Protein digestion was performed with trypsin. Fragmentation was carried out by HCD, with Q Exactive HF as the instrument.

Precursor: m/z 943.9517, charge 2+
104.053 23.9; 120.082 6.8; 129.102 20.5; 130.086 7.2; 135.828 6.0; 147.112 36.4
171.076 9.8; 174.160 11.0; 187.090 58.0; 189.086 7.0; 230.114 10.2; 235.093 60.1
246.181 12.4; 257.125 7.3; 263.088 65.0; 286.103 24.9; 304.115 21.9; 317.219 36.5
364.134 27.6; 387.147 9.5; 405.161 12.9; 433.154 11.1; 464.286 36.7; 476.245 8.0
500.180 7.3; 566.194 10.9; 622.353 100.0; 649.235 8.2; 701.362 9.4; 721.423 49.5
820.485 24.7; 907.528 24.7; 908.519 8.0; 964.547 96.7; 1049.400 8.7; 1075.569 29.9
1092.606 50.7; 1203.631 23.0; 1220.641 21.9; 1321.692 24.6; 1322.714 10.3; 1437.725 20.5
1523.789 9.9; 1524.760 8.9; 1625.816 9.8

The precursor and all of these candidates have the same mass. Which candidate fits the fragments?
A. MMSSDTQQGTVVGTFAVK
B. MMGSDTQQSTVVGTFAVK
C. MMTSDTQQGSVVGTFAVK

The answer is C, MMTSDTQQGSVVGTFAVK.

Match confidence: 99%
Fragment annotation:
104.053 imm. M
120.082 imm. F
129.102 y1-H2O
130.086 y1-NH3
147.112 y1
171.076 int(TS-H2O)
189.086 int(TS)
230.114 int(TQ)
235.093 a2
246.181 y2
257.125 int(QQ)
263.088 b2
286.103 int(TSD-H2O)
304.115 int(TSD)
317.219 y3
364.134 b3
405.161 int(TSDT)
433.154 b4-H2O
464.286 y4
566.194 b5
622.353 y6
649.235 b6-H2O
721.423 y7
820.485 y8
907.528 y9
964.547 y10
1049.400 b10-H2O
1075.569 y11-NH3
1092.606 y11
1203.631 y12-NH3
1220.641 y12
1321.692 y13
1523.789 y15